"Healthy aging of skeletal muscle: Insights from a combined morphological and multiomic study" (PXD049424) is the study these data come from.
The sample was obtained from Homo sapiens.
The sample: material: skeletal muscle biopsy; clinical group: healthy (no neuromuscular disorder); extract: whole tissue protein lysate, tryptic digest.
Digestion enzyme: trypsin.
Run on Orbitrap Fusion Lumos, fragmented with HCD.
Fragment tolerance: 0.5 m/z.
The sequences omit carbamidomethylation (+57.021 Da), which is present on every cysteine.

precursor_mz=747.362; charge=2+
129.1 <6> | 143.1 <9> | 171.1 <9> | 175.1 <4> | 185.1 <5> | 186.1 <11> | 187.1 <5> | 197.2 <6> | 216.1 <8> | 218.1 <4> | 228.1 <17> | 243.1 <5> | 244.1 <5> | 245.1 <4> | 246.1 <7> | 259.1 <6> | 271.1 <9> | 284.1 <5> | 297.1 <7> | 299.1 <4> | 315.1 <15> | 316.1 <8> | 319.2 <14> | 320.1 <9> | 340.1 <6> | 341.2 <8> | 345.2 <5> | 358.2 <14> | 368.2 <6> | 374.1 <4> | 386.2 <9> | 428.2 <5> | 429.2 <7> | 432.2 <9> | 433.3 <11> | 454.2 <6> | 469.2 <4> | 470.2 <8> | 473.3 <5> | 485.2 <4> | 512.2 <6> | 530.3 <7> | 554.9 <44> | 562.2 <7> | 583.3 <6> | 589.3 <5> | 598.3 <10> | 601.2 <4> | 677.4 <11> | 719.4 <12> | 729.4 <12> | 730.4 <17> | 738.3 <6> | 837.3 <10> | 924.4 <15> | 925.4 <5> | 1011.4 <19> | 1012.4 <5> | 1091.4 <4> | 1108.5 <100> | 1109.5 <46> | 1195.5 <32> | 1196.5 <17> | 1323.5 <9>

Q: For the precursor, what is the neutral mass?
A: M = (m/z − 1.00728) × 2 = 1492.709 Da.

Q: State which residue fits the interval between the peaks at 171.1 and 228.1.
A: Between the peaks lies a gap of 57.0, matching glycine (G), for which the residue mass is 57.0.

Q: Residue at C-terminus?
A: R = arginine.

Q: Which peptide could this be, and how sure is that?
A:
* GLGASPSSCGFQVAR [99%]

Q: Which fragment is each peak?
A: 175.1 [y1], 246.1 [y2], 345.2 [y3], 473.3 [y4], 677.4 [y6], 837.3 [y7], 924.4 [y8], 1011.4 [y9], 1108.5 [y10], 554.9 [y10(2+)], 1195.5 [y11], 598.3 [y11(2+)], 1323.5 [y13], 171.1 [b2], 228.1 [b3], 299.1 [b4], 386.2 [b5], 1091.4 [y10-17], 589.3 [y11-18(2+)], 368.2 [b5-18], 143.1 [a2], 271.1 [a4], 358.2 [a5], 738.3 [p-18(2+)], 925.4 [y8 iso1], 1012.4 [y9 iso1], 1109.5 [y10 iso1], 1196.5 [y11 iso1]